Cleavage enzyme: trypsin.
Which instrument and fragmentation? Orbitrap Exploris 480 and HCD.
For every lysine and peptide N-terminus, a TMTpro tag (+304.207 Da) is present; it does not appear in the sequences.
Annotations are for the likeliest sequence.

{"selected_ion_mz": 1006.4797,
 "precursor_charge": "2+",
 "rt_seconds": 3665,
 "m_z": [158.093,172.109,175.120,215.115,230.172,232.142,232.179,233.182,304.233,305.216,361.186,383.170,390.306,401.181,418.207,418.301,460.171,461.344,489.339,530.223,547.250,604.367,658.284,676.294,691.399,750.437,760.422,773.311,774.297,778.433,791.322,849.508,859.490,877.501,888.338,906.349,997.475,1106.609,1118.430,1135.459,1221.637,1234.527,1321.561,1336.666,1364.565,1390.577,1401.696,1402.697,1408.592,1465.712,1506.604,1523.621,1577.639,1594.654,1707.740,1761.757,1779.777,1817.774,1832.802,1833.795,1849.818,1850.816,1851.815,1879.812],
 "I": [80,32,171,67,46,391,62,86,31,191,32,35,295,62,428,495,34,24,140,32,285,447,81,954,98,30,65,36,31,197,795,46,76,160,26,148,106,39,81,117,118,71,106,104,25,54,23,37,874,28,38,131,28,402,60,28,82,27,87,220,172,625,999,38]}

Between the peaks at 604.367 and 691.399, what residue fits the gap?
The distance between the peaks is 87.032, which fits the residue mass of serine (S), 87.032.

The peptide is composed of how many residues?
Length: 16 residues.

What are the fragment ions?
y1 +R 175.120
y2 +G 232.142
y3 +E 361.186
y4 +G 418.207
y5 +E 547.250
y6 +E 676.294
y7 +D 791.322
y8 +D 906.349
y10 +QT 1135.459
y11 +V 1234.527
y12 +S 1321.561
y13 +S 1408.592
y14 +D 1523.621
y15 +A 1594.654
b1 +I 418.301
b2 +A 489.339
b3 +D 604.367
b4 +S 691.399
b5 +S 778.433
b6 +V 877.501
b8 +QT 1106.609
b9 +D 1221.637
b10 +D 1336.666
b11 +E 1465.712
y1-NH3 158.093
y2-NH3 215.115
y4-NH3 401.181
y5-NH3 530.223
y6-H2O 658.284
y7-H2O 773.311
y7-NH3 774.297
y8-H2O 888.338
y10-NH3 1118.430
y13-H2O 1390.577
y14-NH3 1506.604
y15-NH3 1577.639
b5-H2O 760.422
b6-H2O 859.490
a1 390.306
a2 461.344
a5 750.437
a6 849.508
precursor-H2O^2+ 997.475
QTDD internal 460.171
whole tag 305.216

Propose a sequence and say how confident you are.
IADSSVQTDDEEGEGR, probability 99%